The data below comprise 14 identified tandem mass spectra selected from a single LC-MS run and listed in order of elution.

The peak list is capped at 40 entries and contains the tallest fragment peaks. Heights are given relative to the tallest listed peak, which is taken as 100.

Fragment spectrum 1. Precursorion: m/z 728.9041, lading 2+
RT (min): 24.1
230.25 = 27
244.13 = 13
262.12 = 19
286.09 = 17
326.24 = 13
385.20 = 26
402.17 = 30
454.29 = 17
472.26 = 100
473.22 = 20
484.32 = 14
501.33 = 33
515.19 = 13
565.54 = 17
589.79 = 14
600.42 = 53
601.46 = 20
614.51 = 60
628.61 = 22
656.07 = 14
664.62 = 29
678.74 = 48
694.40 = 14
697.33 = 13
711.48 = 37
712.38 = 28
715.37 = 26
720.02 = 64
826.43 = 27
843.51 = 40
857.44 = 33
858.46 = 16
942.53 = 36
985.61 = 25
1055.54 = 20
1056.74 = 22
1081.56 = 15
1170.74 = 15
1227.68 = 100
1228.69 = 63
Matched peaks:
* 262.12 = y2 +DK
* 472.26 = y4 +PL
* 600.42 = y5 +K
* 715.37 = y6 +D
* 843.51 = y7 +Q
* 942.53 = y8 +V
* 1055.54 = y9 +L
* 1170.74 = y10 +D
* 1227.68 = y11 +G
* 678.74 = y12^2 +K
* 230.25 = b2 +TK
* 402.17 = b4 +GD
* 515.19 = b5 +L
* 857.44 = b8 +VQD
* 985.61 = b9 +K
* 656.07 = b12^2 +PLD
* 244.13 = y2-H2O
* 454.29 = y4-H2O
* 697.33 = y6-H2O
* 826.43 = y7-NH3
* 385.20 = b4-NH3
* 614.51 = y11^2 or b6
* 720.02 = parent-H2O^2
* 473.22 = y4 13C
* 601.46 = y5 13C
* 858.46 = b8 13C
* 1228.69 = y11 13C
Peptide call: TKGDLVQDKPLDK
P(correct): 99%
Modified residues: none | Bonds covered: 11 of 12 | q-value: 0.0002

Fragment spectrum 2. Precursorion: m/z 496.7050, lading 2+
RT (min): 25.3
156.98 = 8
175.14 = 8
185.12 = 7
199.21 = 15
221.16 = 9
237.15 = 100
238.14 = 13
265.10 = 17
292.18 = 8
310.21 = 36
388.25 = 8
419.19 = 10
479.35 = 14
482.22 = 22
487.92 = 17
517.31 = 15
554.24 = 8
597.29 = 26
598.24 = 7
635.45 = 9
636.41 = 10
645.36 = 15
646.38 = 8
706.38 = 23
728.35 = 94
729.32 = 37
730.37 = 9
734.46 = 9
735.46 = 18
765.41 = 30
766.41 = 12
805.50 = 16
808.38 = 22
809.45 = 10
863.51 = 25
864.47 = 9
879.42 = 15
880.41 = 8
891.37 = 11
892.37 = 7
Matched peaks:
* 310.21 = y2 +YK
* 482.22 = y4 +GD
* 597.29 = y5 +D
* 728.35 = y6 +M
* 891.37 = y7 +Y
* 265.10 = b2 +TY
* 292.18 = y2-H2O
* 237.15 = a2
* 487.92 = parent-H2O^2
* 598.24 = y5 13C
* 729.32 = y6 13C
* 892.37 = y7 13C
Peptide call: TYMDGDYK
P(correct): 99%
Modified residues: none | Bonds covered: 5 of 7 | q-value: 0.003

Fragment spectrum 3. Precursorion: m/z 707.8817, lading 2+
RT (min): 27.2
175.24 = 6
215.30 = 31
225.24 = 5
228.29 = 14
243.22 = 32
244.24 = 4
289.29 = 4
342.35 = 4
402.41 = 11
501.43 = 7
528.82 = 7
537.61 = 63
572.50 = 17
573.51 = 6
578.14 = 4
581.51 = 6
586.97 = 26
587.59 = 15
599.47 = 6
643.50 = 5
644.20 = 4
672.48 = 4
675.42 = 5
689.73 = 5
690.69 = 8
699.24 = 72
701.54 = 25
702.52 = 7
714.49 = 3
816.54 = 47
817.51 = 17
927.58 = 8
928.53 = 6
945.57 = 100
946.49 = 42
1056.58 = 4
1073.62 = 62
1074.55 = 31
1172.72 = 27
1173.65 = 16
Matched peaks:
* 175.24 = y1 +R
* 289.29 = y2 +N
* 402.41 = y3 +L
* 501.43 = y4 +V
* 572.50 = y5 +A
* 701.54 = y6 +E
* 816.54 = y7 +D
* 945.57 = y8 +E
* 1073.62 = y9 +K
* 537.61 = y9^2
* 1172.72 = y10 +V
* 586.97 = y10^2
* 643.50 = y11^2 +I
* 243.22 = b2 +EI
* 342.35 = b3 +V
* 599.47 = b5 +KE
* 714.49 = b6 +D
* 927.58 = y8-H2O
* 1056.58 = y9-NH3
* 225.24 = b2-H2O
* 581.51 = b5-H2O
* 215.30 = a2
* 699.24 = parent-H2O^2
* 573.51 = y5 13C
* 702.52 = y6 13C
* 817.51 = y7 13C
* 946.49 = y8 13C
* 1074.55 = y9 13C
* 1173.65 = y10 13C
Peptide call: EIVKEDEAVLNR
P(correct): 99%
Modified residues: none | Bonds covered: 11 of 11 | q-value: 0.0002

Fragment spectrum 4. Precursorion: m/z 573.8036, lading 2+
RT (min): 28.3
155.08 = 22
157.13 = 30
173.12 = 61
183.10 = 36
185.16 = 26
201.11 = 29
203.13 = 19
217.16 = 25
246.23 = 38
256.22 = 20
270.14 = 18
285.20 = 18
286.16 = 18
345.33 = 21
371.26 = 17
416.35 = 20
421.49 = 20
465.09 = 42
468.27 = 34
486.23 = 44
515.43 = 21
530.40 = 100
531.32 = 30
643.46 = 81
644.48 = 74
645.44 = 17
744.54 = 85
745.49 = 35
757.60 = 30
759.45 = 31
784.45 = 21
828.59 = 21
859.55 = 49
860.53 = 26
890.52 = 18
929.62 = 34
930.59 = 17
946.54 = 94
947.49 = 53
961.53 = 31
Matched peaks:
* 246.23 = y2 +VK
* 345.33 = y3 +V
* 416.35 = y4 +A
* 530.40 = y5 +N
* 643.46 = y6 +I
* 744.54 = y7 +T
* 859.55 = y8 +D
* 946.54 = y9 +S
* 201.11 = b2 +EA
* 421.49 = y8-H2O^2
* 183.10 = b2-H2O
* 270.14 = b3-H2O
* 486.23 = b5-H2O
* 784.45 = b8-H2O
* 173.12 = a2
* 531.32 = y5 13C
* 745.49 = y7 13C
* 860.53 = y8 13C
* 947.49 = y9 13C
Peptide call: EASDTINAVVK
P(correct): 99%
Modified residues: none | Bonds covered: 8 of 10 | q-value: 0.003

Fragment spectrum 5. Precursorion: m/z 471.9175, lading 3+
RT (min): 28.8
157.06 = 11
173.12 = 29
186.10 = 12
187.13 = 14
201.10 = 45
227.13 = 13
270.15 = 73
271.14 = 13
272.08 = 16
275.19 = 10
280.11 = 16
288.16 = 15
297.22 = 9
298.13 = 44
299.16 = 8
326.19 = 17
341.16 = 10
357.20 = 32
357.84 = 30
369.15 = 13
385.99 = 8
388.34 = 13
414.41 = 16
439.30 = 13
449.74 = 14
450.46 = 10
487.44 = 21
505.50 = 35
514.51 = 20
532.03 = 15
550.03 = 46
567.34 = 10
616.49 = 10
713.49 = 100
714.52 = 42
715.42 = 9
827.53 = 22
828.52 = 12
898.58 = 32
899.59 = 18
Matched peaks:
* 275.19 = y2 +KK
* 388.34 = y3 +L
* 487.44 = y4 +V
* 616.49 = y5 +E
* 713.49 = y6 +P
* 357.20 = y6^2
* 827.53 = y7 +N
* 414.41 = y7^2
* 898.58 = y8 +A
* 449.74 = y8^2
* 514.51 = y9^2 +E
* 550.03 = y10^2 +A
* 298.13 = b2-H2O
* 369.15 = b3-H2O
* 288.16 = a2
* 714.52 = y6 13C
* 828.52 = y7 13C
* 899.59 = y8 13C
Peptide call: EWAEANPEVLKK
P(correct): 99%
Modified residues: none | Bonds covered: 9 of 11 | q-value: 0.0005

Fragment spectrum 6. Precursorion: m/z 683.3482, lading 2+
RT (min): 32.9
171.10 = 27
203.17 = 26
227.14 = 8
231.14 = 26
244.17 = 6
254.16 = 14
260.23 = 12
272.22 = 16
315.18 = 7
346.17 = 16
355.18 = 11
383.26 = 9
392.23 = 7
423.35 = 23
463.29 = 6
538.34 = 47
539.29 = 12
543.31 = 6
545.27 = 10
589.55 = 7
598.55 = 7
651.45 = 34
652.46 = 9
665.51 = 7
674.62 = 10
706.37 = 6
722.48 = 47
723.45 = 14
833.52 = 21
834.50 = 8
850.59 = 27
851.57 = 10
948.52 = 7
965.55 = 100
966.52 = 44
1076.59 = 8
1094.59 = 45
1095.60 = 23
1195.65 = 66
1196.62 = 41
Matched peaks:
* 260.23 = y2 +IK
* 423.35 = y3 +Y
* 538.34 = y4 +D
* 651.45 = y5 +I
* 722.48 = y6 +A
* 850.59 = y7 +Q
* 965.55 = y8 +D
* 1094.59 = y9 +E
* 1195.65 = y10 +T
* 598.55 = y10^2
* 171.10 = b2 +GI
* 272.22 = b3 +T
* 833.52 = y7-NH3
* 948.52 = y8-NH3
* 1076.59 = y9-H2O
* 589.55 = y10-H2O^2
* 254.16 = b3-H2O
* 383.26 = b4-H2O
* 244.17 = a3
* 674.62 = parent-H2O^2
* 539.29 = y4 13C
* 652.46 = y5 13C
* 723.45 = y6 13C
* 834.50 = y7-NH3 13C
* 851.57 = y7 13C
* 966.52 = y8 13C
* 1095.60 = y9 13C
* 1196.62 = y10 13C
Peptide call: GITEDQAIDYIK
P(correct): 99%
Modified residues: none | Bonds covered: 9 of 11 | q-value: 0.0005

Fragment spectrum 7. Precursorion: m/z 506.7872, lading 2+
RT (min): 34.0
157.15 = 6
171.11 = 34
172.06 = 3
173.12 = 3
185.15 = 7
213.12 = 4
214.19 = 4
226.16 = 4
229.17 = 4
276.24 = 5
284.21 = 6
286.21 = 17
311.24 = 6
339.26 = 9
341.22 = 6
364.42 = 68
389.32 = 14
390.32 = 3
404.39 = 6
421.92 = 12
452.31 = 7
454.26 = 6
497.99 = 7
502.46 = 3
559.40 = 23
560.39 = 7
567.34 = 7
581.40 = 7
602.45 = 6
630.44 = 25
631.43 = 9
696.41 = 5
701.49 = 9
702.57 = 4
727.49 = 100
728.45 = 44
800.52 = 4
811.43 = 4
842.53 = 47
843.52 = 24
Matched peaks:
* 276.24 = y2 +EK
* 389.32 = y3 +L
* 502.46 = y4 +I
* 559.40 = y5 +G
* 630.44 = y6 +A
* 727.49 = y7 +P
* 364.42 = y7^2
* 842.53 = y8 +D
* 421.92 = y8^2
* 171.11 = b2 +GL
* 286.21 = b3 +D
* 454.26 = b5 +PA
* 497.99 = parent-H2O^2
* 390.32 = y3 13C
* 560.39 = y5 13C
* 631.43 = y6 13C
* 728.45 = y7 13C
* 843.52 = y8 13C
Peptide call: GLDPAGILEK
P(correct): 99%
Modified residues: none | Bonds covered: 7 of 9 | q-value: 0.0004

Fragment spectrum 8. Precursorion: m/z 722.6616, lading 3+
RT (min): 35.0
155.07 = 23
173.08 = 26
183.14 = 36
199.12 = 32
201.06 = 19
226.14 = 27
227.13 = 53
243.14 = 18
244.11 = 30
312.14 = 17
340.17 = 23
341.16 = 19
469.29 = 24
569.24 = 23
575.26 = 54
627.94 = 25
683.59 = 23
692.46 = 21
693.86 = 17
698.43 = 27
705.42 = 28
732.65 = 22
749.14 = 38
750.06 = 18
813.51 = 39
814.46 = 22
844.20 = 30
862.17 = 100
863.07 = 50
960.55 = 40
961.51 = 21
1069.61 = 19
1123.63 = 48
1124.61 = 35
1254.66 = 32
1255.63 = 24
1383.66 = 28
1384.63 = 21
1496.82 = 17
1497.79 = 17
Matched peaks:
* 698.43 = y6
* 813.51 = y7 +D
* 960.55 = y8 +F
* 1123.63 = y9 +Y
* 1254.66 = y10 +M
* 627.94 = y10^2
* 1383.66 = y11 +E
* 692.46 = y11^2
* 1496.82 = y12 +L
* 749.14 = y12^2
* 862.17 = y14^2 +PE
* 575.26 = y14^3
* 201.06 = b2 +EA
* 243.14 = y2-NH3
* 683.59 = y11-H2O^2
* 183.14 = b2-H2O
* 312.14 = b3-H2O
* 173.08 = a2
* 814.46 = y7 13C
* 961.51 = y8 13C
* 1124.61 = y9 13C
* 1255.63 = y10 13C
* 1384.63 = y11 13C
* 1497.79 = y12 13C
Peptide call: EAENPELEMYFDHTEAIK
P(correct): 99%
Modified residues: none | Bonds covered: 9 of 17 | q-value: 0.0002

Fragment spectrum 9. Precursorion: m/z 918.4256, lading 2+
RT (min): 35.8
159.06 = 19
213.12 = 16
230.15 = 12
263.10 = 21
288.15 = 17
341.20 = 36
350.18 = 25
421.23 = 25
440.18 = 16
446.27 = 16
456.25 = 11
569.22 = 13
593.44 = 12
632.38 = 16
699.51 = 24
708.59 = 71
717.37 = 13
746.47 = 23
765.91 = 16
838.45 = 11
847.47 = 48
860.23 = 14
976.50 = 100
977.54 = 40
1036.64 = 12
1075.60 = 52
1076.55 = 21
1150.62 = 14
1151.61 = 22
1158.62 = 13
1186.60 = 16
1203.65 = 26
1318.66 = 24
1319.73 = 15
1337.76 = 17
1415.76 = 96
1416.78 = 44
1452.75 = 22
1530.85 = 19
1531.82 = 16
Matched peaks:
* 446.27 = y4
* 632.38 = y5 +W
* 746.47 = y6 +N
* 847.47 = y7 +T
* 976.50 = y8 +E
* 1075.60 = y9 +V
* 1203.65 = y10 +Q
* 1318.66 = y11 +D
* 1415.76 = y12 +P
* 708.59 = y12^2
* 1530.85 = y13 +D
* 765.91 = y13^2
* 421.23 = b4
* 593.44 = y10-H2O^2
* 699.51 = y12-H2O^2
* 288.15 = b3-H2O
* 1186.60 = y10-NH3 or b11-H2O
* 977.54 = y8 13C
* 1076.55 = y9 13C
* 1319.73 = y11 13C
* 1416.78 = y12 13C
* 1531.82 = y13 13C
Peptide call: ASFDPDQVETNWDAIK
P(correct): 99%
Modified residues: none | Bonds covered: 10 of 15 | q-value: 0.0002

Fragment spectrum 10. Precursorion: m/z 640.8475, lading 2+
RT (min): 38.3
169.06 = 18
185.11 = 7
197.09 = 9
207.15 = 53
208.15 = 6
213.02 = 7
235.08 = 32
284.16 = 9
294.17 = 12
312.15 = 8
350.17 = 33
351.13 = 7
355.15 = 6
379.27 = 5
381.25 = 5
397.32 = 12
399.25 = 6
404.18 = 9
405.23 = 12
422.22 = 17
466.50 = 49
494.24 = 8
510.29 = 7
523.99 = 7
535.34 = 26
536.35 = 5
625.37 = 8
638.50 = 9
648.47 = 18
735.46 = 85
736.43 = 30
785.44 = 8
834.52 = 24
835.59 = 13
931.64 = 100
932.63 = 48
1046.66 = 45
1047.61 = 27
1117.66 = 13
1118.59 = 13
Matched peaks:
* 294.17 = y2 +FK
* 422.22 = y3 +Q
* 535.34 = y4 +I
* 648.47 = y5 +L
* 735.46 = y6 +S
* 834.52 = y7 +V
* 931.64 = y8 +P
* 466.50 = y8^2
* 1046.66 = y9 +D
* 523.99 = y9^2
* 1117.66 = y10 +A
* 235.08 = b2 +YA
* 350.17 = b3 +D
* 404.18 = y3-H2O
* 405.23 = y3-NH3
* 207.15 = a2
* 351.13 = b3 13C
* 536.35 = y4 13C
* 736.43 = y6 13C
* 835.59 = y7 13C
* 932.63 = y8 13C
* 1047.61 = y9 13C
Peptide call: YADPVSLIQFK
P(correct): 99%
Modified residues: none | Bonds covered: 9 of 10 | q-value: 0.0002

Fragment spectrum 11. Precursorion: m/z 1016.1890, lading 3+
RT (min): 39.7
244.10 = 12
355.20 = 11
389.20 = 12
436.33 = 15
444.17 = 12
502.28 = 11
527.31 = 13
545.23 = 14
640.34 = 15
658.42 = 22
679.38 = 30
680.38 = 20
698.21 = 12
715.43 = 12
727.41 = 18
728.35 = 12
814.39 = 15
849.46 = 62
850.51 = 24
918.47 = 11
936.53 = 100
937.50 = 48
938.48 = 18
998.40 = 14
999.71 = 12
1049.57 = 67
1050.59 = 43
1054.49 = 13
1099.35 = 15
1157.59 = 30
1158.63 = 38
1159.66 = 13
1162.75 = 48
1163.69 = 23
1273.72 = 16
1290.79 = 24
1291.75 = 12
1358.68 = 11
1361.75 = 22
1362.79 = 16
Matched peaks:
* 436.33 = y4
* 679.38 = y6 +NE
* 849.46 = y8 +GI
* 936.53 = y9 +S
* 1049.57 = y10 +L
* 1162.75 = y11 +L
* 1290.79 = y12 +Q
* 1361.75 = y13 +A
* 502.28 = b5
* 658.42 = b7 +GV
* 999.71 = b20^2
* 918.47 = y9-H2O
* 355.20 = b4-H2O
* 640.34 = b7-H2O
* 727.41 = b8-H2O
* 814.39 = b9-H2O
* 1099.35 = y21-H2O^2 or b22^2
* 850.51 = y8 13C
* 937.50 = y9 13C
* 1050.59 = y10 13C
* 1163.69 = y11 13C
* 1291.75 = y12 13C
* 1362.79 = y13 13C
Peptide call: ITSAEGVSSPLEGTLDQAQLLSGINETTSK
P(correct): 90%
Modified residues: none | Bonds covered: 10 of 29 | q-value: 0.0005

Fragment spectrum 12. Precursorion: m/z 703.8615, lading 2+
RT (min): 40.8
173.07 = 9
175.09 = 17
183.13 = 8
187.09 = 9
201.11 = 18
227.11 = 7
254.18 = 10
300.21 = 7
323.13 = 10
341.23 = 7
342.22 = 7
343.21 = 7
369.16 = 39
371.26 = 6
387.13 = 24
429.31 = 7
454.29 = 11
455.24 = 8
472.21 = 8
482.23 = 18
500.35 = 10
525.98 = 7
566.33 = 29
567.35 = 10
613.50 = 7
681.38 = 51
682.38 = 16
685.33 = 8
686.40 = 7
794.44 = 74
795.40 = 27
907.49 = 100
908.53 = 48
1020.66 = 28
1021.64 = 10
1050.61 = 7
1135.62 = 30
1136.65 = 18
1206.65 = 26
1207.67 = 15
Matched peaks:
* 175.09 = y1 +R
* 566.33 = y4 +YID
* 681.38 = y5 +D
* 794.44 = y6 +L
* 907.49 = y7 +L
* 454.29 = y7^2
* 1020.66 = y8 +I
* 1135.62 = y9 +D
* 1206.65 = y10 +A
* 201.11 = b2 +EA
* 387.13 = b4 +AD
* 500.35 = b5 +I
* 613.50 = b6 +L
* 183.13 = b2-H2O
* 254.18 = b3-H2O
* 369.16 = b4-H2O
* 482.23 = b5-H2O
* 173.07 = a2
* 472.21 = a5
* 567.35 = y4 13C
* 682.38 = y5 13C
* 795.40 = y6 13C
* 908.53 = y7 13C
* 1021.64 = y8 13C
* 1136.65 = y9 13C
* 1207.67 = y10 13C
Peptide call: EAADILLDYIDR
P(correct): 99%
Modified residues: none | Bonds covered: 8 of 11 | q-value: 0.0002

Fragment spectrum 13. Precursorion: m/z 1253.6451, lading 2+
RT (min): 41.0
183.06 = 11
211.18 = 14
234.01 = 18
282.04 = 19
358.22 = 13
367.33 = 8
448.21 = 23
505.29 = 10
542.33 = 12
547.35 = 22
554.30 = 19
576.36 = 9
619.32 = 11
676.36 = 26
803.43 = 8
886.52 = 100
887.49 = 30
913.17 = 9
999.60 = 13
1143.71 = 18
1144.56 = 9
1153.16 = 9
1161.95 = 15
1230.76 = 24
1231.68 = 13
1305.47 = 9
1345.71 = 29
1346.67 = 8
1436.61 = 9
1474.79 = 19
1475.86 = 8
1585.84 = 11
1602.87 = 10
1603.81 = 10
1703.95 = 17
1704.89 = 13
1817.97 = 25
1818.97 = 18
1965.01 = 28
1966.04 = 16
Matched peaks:
* 234.01 = y2 +SK
* 448.21 = y4 +DV
* 547.35 = y5 +V
* 676.36 = y6 +E
* 886.52 = y8 +PI
* 999.60 = y9 +L
* 1143.71 = y11 +GS
* 1230.76 = y12 +S
* 1345.71 = y13 +D
* 1474.79 = y14 +E
* 1602.87 = y15 +Q
* 1703.95 = y16 +T
* 1817.97 = y17 +N
* 1965.01 = y18 +F
* 1161.95 = y21^2 +PIF
* 282.04 = b3 +IAP
* 542.33 = b5 +IF
* 803.43 = b7 +FN
* 1585.84 = y15-NH3
* 367.33 = a4
* 887.49 = y8 13C
* 1231.68 = y12 13C
* 1475.86 = y14 13C
* 1704.89 = y16 13C
* 1818.97 = y17 13C
* 1966.04 = y18 13C
Peptide call: IAPIFFNTQEDSGSLPIEVDVSK
P(correct): 99%
Modified residues: none | Bonds covered: 16 of 22 | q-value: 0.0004

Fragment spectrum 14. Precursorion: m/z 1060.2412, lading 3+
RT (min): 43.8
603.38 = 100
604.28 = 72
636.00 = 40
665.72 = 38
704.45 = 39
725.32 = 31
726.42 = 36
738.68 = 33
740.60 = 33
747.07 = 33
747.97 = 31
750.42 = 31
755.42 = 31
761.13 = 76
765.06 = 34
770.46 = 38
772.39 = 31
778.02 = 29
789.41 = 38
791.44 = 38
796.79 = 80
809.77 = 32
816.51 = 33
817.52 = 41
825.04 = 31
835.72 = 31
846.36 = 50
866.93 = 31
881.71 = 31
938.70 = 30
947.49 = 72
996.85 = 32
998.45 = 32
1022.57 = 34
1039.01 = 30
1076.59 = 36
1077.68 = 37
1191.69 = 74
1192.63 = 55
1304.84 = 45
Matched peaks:
* 603.38 = y5
* 947.49 = y9
* 1076.59 = y10 +E
* 1191.69 = y11 +D
* 1304.84 = y12 +L
* 761.13 = b14^2
* 796.79 = b15^2 +A
* 846.36 = b16^2 +V
* 881.71 = b17^2 +A
* 1192.63 = y11 13C
Peptide call: IAEELGVRPQQVEAAVALLDEGSTVPFIAR
P(correct): 90%
Modified residues: none | Bonds covered: 9 of 29 | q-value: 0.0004

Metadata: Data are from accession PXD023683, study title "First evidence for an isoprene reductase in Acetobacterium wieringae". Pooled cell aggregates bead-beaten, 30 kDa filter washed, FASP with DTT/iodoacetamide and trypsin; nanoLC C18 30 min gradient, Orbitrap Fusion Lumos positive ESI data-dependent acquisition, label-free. Sample details: organism: enrichment culture (Acetobacterium wieringae and Comamonas sp.); material: cells; medium: H2/bicarbonate minimal medium; treatment: no isoprene; time: 10 days. The digest was prepared with trypsin. The mass spectrometer used was Orbitrap Fusion Lumos, with HCD as the fragmentation method. Fragments were measured at unit resolution, so match them within 0.5 m/z.